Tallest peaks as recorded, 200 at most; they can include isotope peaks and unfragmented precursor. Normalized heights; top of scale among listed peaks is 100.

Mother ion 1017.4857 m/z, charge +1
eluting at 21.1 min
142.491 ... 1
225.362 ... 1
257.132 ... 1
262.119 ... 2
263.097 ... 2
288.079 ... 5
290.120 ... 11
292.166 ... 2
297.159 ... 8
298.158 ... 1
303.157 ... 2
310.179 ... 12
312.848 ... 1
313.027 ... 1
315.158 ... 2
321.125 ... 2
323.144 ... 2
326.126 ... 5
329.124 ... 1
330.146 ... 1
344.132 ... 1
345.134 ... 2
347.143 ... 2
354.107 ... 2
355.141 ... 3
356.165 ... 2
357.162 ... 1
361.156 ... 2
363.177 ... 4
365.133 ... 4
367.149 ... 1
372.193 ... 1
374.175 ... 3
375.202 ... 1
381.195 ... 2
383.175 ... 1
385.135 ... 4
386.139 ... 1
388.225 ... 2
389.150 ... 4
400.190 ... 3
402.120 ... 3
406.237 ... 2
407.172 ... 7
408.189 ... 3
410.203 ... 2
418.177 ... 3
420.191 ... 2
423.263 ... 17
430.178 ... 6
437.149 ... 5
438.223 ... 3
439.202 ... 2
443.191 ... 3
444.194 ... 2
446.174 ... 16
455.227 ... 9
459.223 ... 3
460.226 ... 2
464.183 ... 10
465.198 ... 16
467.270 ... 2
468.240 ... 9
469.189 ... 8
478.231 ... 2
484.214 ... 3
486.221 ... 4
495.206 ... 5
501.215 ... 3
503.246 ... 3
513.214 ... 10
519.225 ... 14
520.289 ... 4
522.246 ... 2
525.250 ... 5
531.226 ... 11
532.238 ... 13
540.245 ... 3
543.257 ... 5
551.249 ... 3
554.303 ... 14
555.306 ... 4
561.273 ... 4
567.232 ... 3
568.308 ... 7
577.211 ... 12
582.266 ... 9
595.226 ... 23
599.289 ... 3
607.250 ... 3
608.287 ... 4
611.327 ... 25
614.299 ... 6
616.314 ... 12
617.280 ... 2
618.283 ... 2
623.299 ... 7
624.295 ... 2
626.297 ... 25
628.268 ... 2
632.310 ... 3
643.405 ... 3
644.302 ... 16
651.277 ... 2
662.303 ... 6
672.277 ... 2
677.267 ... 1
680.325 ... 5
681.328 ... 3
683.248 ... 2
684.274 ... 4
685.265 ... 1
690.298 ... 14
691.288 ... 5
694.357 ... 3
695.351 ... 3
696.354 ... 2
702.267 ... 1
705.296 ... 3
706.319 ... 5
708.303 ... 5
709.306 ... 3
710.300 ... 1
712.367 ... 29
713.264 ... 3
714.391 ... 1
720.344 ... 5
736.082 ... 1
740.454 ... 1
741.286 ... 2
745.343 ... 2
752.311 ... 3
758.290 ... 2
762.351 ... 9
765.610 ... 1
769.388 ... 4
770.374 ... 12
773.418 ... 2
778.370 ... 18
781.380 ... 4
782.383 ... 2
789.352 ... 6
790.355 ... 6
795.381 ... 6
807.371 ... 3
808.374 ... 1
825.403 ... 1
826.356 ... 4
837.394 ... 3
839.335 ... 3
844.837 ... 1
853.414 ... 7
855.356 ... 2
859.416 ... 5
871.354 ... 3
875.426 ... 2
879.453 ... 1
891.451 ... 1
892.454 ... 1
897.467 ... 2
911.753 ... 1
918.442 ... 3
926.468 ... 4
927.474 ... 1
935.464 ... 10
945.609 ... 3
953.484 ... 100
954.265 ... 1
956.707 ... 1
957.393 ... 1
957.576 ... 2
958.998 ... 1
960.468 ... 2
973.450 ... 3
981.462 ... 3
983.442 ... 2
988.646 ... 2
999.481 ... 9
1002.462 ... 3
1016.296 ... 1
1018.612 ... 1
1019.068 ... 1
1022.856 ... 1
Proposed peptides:
1. GTM[+15.9949]TGMLYK | firm
Formula: C43H72N10O14S2 | Mass error: +11.1 ppm | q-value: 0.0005 | Stretches of unproven order: Y8-K9
Peak identities: 310.179 -> y2, 423.263 -> y3, 554.303 -> y4, 611.327 -> y5, 712.367 -> y6, 859.416 -> y7, 960.468 -> y8, 464.183 -> b5, 595.226 -> b6, 708.303 -> b7, 292.166 -> y2-H2O, 694.357 -> y6-H2O, 695.351 -> y6-NH3, 389.150 -> b4-H2O, 400.190 -> b5-CH4SO, 446.174 -> b5-H2O, 531.226 -> b6-CH4SO, 577.211 -> b6-H2O, 644.302 -> b7-CH4SO, 690.298 -> b7-H2O, 807.371 -> b8-CH4SO, 567.232 -> a6, 680.325 -> a7, 953.484 -> prec-CH4SO, 999.481 -> prec-H2O, 290.120 -> internal TGM, 437.149 -> internal M[+15.9949]TGM, 555.306 -> y4 13C, 681.328 -> a7 13C, 696.354 -> y6-NH3 13C, 709.306 -> b7 13C, 710.300 -> b7 13C2, 808.374 -> b8-CH4SO 13C

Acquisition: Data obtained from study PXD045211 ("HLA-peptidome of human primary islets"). This sample is of Homo sapiens origin. The peptides under study were measured in the absence of a protease digestion step. Instrument | timsTOF SCP.